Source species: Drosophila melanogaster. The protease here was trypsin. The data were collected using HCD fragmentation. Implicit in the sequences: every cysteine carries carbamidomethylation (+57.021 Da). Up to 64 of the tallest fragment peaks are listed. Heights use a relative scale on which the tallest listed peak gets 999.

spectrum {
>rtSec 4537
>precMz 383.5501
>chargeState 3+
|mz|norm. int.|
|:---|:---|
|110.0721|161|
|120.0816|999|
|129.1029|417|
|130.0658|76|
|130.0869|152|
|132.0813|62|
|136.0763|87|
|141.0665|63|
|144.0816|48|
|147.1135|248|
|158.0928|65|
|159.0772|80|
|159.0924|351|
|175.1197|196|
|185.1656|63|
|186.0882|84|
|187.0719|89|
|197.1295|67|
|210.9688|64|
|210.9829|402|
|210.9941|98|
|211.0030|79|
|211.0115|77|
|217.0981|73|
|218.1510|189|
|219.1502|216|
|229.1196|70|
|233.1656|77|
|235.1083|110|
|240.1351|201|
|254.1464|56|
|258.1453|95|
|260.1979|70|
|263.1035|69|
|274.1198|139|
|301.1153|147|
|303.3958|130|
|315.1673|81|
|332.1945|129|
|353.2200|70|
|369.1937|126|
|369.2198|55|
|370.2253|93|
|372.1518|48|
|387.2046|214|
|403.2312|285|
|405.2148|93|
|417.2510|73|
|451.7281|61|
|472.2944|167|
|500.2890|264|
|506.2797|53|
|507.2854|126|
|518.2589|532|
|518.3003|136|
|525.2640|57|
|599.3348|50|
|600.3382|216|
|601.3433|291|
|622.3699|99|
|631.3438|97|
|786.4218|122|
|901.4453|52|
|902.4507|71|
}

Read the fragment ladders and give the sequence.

Precursor neutral mass is 1147.628 Da (m/z 383.5501, charge state 3+).

y ladder as read from the C-terminus, with water plus a proton (19.018) as the base:
y1 147.1135: +128.0957 = K
y2 218.1510: +71.0375 = A
y3 332.1945: +114.0435 = N
y4 403.2312: +71.0367 = A
y5 518.2589: +115.0277 = D
y6 631.3438: +113.0849 = L/I
MH+ exceeds the last y ion by 517.29, corresponding to a gap, left open

b ladder, read from the N-terminal end, beginning with a proton (1.007):
b2 258.1453: +257.1380 = a mass that would fit E + K, or R + T
b3 405.2148: +147.0695 = F
b4 518.3003: +113.0855 = L/I

Putting the steps together: [gap 257.1380]FLLDANAK. This is not a full sequence. Mass does not tell L from I, so L stands for either.

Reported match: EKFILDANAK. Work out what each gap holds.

257.1380: EK, 257.138 by calculation
Peptide mass: 1147.624 Da (calculated).

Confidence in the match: 99%
Ions assigned: {"y1 +K": 147.1135, "y2 +A": 218.1510, "y3 +N": 332.1945, "y4 +A": 403.2312, "y5 +D": 518.2589, "y6 +L": 631.3438, "b2 +EK": 258.1453, "b3 +F": 405.2148, "b4 +I": 518.3003, "y1-18": 129.1029, "y1-17": 130.0869, "y3-17": 315.1673, "b2-18": 240.1351, "b3-18": 387.2046, "b4-18": 500.2890, "DAN internal": 301.1153, "DANA internal": 372.1518, "F immonium": 120.0816}